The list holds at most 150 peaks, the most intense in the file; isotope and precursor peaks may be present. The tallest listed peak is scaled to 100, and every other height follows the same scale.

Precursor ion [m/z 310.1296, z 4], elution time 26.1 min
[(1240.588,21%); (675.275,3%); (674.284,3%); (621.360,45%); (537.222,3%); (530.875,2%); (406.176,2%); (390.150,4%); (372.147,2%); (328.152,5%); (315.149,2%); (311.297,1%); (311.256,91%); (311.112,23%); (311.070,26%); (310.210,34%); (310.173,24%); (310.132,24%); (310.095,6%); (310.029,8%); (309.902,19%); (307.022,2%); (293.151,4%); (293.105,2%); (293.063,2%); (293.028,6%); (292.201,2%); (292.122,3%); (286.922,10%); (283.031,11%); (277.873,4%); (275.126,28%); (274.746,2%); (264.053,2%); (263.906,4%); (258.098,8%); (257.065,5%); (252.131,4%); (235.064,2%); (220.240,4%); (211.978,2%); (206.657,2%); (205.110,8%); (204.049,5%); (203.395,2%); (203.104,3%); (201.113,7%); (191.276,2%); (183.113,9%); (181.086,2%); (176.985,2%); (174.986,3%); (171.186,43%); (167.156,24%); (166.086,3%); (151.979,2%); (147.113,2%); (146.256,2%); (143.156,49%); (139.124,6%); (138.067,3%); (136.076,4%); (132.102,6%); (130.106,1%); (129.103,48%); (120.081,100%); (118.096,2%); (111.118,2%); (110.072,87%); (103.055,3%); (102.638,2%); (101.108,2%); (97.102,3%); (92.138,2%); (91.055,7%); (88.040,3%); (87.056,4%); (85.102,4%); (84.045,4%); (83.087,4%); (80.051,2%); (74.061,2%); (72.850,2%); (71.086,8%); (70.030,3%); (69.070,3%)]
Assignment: HHDFHHM(ox)NF
Estimated probability: 99%
Modifications: oxidation on M7
Precursor error: +0.8 ppm
Share of listed intensity explained: 28%
Backbone bonds with an ion: 6 of 8
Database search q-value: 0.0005
From protein: Methylsterol monooxygenase 1 (MSMO1, Q15800)
Protein positions: 249-257
Species: Homo sapiens
Order taken from the database: M7-N8
Assignments: 120.081 immonium F, 110.072 immonium H, 275.126 b2+, 310.132 precursor++++, 87.056 immonium N, 390.150 b3+, 674.284 b5+, 537.222 b4+, 138.067 b2++, 88.040 immonium D, 166.086 y1+, 406.176 b6++, 372.147 b3-H2O+

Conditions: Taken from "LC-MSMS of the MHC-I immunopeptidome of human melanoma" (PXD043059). The sample was taken from Homo sapiens. Experimental condition: extract: MHC class I immunoprecipitated peptides. Take into account that no protease digestion was applied to these peptides. Spectrometer: orbitrap.